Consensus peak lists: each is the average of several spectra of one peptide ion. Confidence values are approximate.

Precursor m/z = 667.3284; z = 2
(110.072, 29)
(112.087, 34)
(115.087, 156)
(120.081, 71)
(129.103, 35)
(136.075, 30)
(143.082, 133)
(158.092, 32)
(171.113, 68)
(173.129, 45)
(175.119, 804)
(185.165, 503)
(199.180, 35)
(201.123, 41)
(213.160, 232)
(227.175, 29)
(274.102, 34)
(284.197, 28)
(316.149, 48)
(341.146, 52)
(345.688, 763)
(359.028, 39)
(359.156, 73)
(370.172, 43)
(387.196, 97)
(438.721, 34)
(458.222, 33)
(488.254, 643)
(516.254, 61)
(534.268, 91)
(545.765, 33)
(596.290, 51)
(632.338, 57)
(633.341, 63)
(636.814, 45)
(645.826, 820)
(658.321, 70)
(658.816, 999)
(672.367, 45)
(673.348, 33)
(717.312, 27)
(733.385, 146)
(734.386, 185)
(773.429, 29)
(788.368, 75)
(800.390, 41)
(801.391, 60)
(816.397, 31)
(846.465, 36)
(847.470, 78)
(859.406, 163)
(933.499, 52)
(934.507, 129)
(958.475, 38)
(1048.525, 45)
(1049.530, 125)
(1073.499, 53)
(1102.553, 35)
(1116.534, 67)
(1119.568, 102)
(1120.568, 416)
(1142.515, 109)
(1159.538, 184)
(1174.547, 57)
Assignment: [Carbamyl]-VTDVADRFPDR (confidence 99%)
PTMs: carbamylation on the N-terminus
Elemental formula: C56H88N18O20
Theoretical neutral mass: 1332.6422 Da
Share of listed intensity explained: 58%
From protein: Glycerophosphodiester phosphodiesterase, periplasmic (glpQ, P09394)
Protein's organism: Escherichia coli
Order not shown by the fragments: A5-D6, P9-D10
Peak annotations: 175.119 = y1 +R; 387.196 = y3 +PD; 534.268 = y4 +F; 345.688 = y5²⁺ +R; 438.721 = y7²⁺ +AD; 488.254 = y8²⁺ +V; 545.765 = y9²⁺ +D; 596.290 = y10²⁺ +T; 143.082 = b1 +[Carbamyl]-V; 359.156 = b3 +TD; 458.222 = b4 +V; 800.390 = b7 +ADR; 1159.538 = b10 +FPD; 158.092 = y1-NH3; 370.172 = y3-NH3; 516.254 = y4-H2O; 673.348 = y5-NH3; 788.368 = y6-NH3; 859.406 = y7-NH3; 958.475 = y8-NH3; 1073.499 = y9-NH3; 1174.547 = y10-NH3; 341.146 = b3-H2O; 1142.515 = b10-NH3; 115.087 = a1; 658.321 = precursor-H2O²⁺; 658.816 = precursor-NH3²⁺; 171.113 = VA internal; 316.149 = TDV internal; 112.087 = imm R-NH3; 120.081 = imm F

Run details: This sample is of Escherichia coli origin. Which fragmentation method? HCD.